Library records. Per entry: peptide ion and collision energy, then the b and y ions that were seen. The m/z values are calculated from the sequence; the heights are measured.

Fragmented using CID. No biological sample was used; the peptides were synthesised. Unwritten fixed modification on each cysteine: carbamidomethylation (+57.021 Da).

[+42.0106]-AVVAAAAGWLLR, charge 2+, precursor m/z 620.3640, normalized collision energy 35
(175.1190 0.060) = y1+
(213.1234 0.080) = b2+
(288.2030 0.530) = y2+
(312.1918 0.130) = b3+
(358.2161 0.090) = y6++
(383.2289 0.180) = b4+
(401.2871 0.350) = y3+
(429.2532 0.150) = y8++
(454.2660 0.250) = b5+
(514.3060 0.180) = y10++
(525.3031 0.600) = b6+
(563.8402 0.320) = y11++
(587.3664 0.480) = y4+
(596.3402 1.000) = b7+
(644.3879 0.930) = y5+
(653.3617 0.470) = b8+
(715.4250 0.310) = y6+
(786.4621 0.170) = y7+
(839.4410 0.380) = b9+
(857.4992 0.120) = y8+
(928.5363 0.100) = y9+
(952.5251 0.720) = b10+
(1027.6047 0.030) = y10+
(1065.6091 0.440) = b11+

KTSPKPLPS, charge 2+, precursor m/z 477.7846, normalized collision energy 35
(203.1026 0.906) = y2+
(230.1499 0.125) = b2+
(316.1867 0.062) = y3+
(317.1819 0.062) = b3+
(319.6972 0.094) = y6++
(320.1949 0.031) = b6++
(363.2133 0.031) = y7++
(376.7369 0.094) = b7++
(413.2395 0.188) = y4+
(414.2347 0.094) = b4+
(425.2633 0.125) = b8++
(541.3344 0.125) = y5+
(542.3297 0.156) = b5+
(638.3872 0.562) = y6+
(639.3824 0.219) = b6+
(725.4192 0.812) = y7+
(752.4665 1.000) = b7+
(826.4669 1.000) = y8+

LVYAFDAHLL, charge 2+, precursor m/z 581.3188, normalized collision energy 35
(213.1598 0.190) = b2+
(245.1860 0.020) = y2+
(376.2231 0.110) = b3+
(382.2449 0.050) = y3+
(447.2602 0.150) = b4+
(453.2820 0.070) = y4+
(459.2294 0.040) = b8++
(475.2425 0.360) = y8++
(515.7715 0.360) = b9++
(524.7767 0.100) = y9++
(568.3090 0.150) = y5+
(594.3286 0.040) = b5+
(709.3555 0.040) = b6+
(715.3774 0.370) = y6+
(780.3926 0.040) = b7+
(786.4145 0.220) = y7+
(917.4516 0.070) = b8+
(949.4778 1.000) = y8+
(1030.5356 0.050) = b9+
(1048.5463 0.030) = y9+

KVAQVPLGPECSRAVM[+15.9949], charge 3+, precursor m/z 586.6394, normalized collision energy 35
(265.1216 0.020) = y2+
(299.2078 0.010) = b3+
(312.1974 0.020) = b6++
(336.1588 0.010) = y3+
(370.1649 0.020) = y6++
(397.2502 0.010) = b8++
(427.2664 0.040) = b4+
(483.2126 0.320) = y8++
(492.2599 0.030) = y4+
(510.2979 0.080) = b10++
(511.7233 0.150) = y9++
(526.3348 0.190) = b5+
(568.2654 0.040) = y10++
(579.2919 0.050) = y5+
(616.7917 0.260) = y11++
(633.8292 0.010) = b12++
(666.3259 0.160) = y12++
(711.8798 0.070) = b13++
(730.3552 0.010) = y13++
(736.4716 0.120) = b7+
(739.3226 0.100) = y6+
(747.3983 0.160) = b14++
(765.8738 0.030) = y14++
(793.4930 0.150) = b8+
(796.9325 1.000) = b15++
(815.4080 0.050) = y15++
(868.3652 0.010) = y7+
(965.4179 0.030) = y8+
(1022.4394 0.020) = y9+

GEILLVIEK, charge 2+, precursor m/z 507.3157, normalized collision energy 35
(147.1128 0.020) = y1+
(187.0713 0.210) = b2+
(276.1554 0.090) = y2+
(300.1554 0.420) = b3+
(301.1996 0.050) = y5++
(389.2395 0.290) = y3+
(413.2395 0.430) = b4+
(414.2837 0.500) = y7++
(478.8050 0.140) = y8++
(488.3079 0.570) = y4+
(526.3235 0.330) = b5+
(601.3920 0.870) = y5+
(625.3920 0.320) = b6+
(714.4760 1.000) = y6+
(738.4760 0.140) = b7+
(827.5601 0.760) = y7+
(867.5186 0.140) = b8+

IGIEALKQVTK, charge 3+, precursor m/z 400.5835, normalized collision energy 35
(171.1128 0.030) = b2+
(394.2554 0.050) = y7++
(458.7767 0.050) = y8++
(475.2875 0.010) = y4+
(515.3188 0.310) = y9++
(543.8295 1.000) = y10++

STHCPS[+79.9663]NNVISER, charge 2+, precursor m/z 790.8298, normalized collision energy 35
(304.1616 0.040) = y2+
(326.1459 0.250) = b3+
(359.1981 0.020) = y6++
(391.1936 0.400) = y3+
(416.2196 0.040) = y7++
(432.6389 0.010) = b7++
(486.1765 1.000) = b4+
(489.6604 0.010) = b8++
(499.7188 0.020) = y8++
(504.2776 0.310) = y4+
(539.1946 0.020) = b9++
(548.2452 0.090) = y9++
(583.2293 0.040) = b5+
(595.7366 0.030) = b10++
(603.3461 0.130) = y5+
(628.2605 0.160) = y10++
(639.2526 0.050) = b11++
(696.7899 0.980) = y11++
(703.7739 0.050) = b12++
(717.3890 0.180) = y6+
(747.3138 0.130) = y12++
(750.2277 0.230) = b6+
(831.4319 0.170) = y7+
(864.2706 0.040) = b7+
(978.3135 0.030) = b8+
(998.4302 0.790) = y8+
(1077.3820 0.130) = b9+
(1095.4830 0.760) = y9+
(1190.4659 0.250) = b10+
(1255.5137 0.180) = y10+
(1406.5406 0.050) = b12+

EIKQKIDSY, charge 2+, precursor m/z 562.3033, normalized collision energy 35
(269.1132 0.286) = y2+
(441.2400 0.571) = y7++
(471.7664 0.143) = b8++
(497.7820 1.000) = y8++
(625.3192 0.286) = y5+
(753.3777 0.286) = y6+
(855.4935 0.143) = b7+
(881.4727 0.286) = y7+

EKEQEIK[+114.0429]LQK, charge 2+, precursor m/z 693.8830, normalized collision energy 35
(258.1448 0.210) = b2+
(275.1714 0.120) = y2+
(322.6479 0.030) = b5++
(372.2423 0.010) = y5++
(387.1874 0.180) = b3+
(388.2554 0.430) = y3+
(500.7929 0.040) = y7++
(515.2460 0.050) = b4+
(556.8010 0.070) = b8++
(565.3142 0.050) = y8++
(620.8303 0.130) = b9++
(629.3617 0.530) = y9++
(630.3933 1.000) = y4+
(644.2886 0.100) = b5+
(743.4774 0.650) = y5+
(757.3727 0.150) = b6+
(872.5200 0.430) = y6+
(999.5106 0.220) = b7+
(1000.5786 0.460) = y7+
(1112.5946 0.260) = b8+
(1129.6212 0.680) = y8+
(1240.6532 0.210) = b9+

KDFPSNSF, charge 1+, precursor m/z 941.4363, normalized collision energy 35
(391.1976 0.060) = b3+
(454.1932 0.010) = y4+
(488.2504 0.040) = b4+
(551.2460 1.000) = y5+
(575.2824 0.070) = b5+
(689.3253 0.280) = b6+
(698.3144 0.650) = y6+
(776.3574 0.690) = b7+

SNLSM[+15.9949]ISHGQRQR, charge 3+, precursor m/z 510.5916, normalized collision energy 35
(202.0822 0.270) = b2+
(315.1663 0.060) = b3+
(322.6830 0.050) = y5++
(391.2124 0.040) = y6++
(402.1983 0.020) = b4+
(434.7285 0.170) = y7++
(443.7080 0.220) = b8++
(491.2705 0.240) = y8++
(564.7882 0.220) = y9++
(587.3372 0.010) = y4+
(608.3042 0.840) = y10++
(644.3587 0.020) = y5+
(662.3178 0.020) = b6+
(664.8463 1.000) = y11++
(678.3279 0.010) = b12++
(721.8677 0.030) = y12++

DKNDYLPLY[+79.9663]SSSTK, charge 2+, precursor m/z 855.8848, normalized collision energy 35
(358.1721 0.020) = b3+
(422.2245 0.010) = y4+
(473.1991 0.070) = b4+
(481.7152 0.010) = y8++
(509.2566 0.050) = y5+
(601.7601 0.010) = b9++
(636.2624 0.100) = b5+
(645.2761 0.050) = b10++
(732.3082 0.100) = b12++
(734.3238 0.010) = y12++
(749.3464 0.370) = b6+
(752.2863 0.060) = y6+
(798.3713 0.200) = y13++
(846.3992 0.130) = b7+
(865.3703 0.020) = y7+
(959.4833 0.030) = b8+
(962.4230 1.000) = y8+
(1075.5071 0.300) = y9+
(1202.5129 0.040) = b9+
(1238.5704 0.130) = y10+
(1289.5449 0.010) = b10+
(1353.5974 0.050) = y11+
(1376.5770 0.010) = b11+
(1467.6403 0.070) = y12+

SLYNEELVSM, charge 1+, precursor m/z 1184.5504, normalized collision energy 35
(578.2854 0.010) = y5+
(607.2722 0.060) = b5+
(707.3280 0.010) = y6+
(736.3148 0.080) = b6+
(821.3710 0.050) = y7+
(849.3989 0.250) = b7+
(948.4673 1.000) = b8+
(984.4343 0.030) = y8+
(1035.4993 0.340) = b9+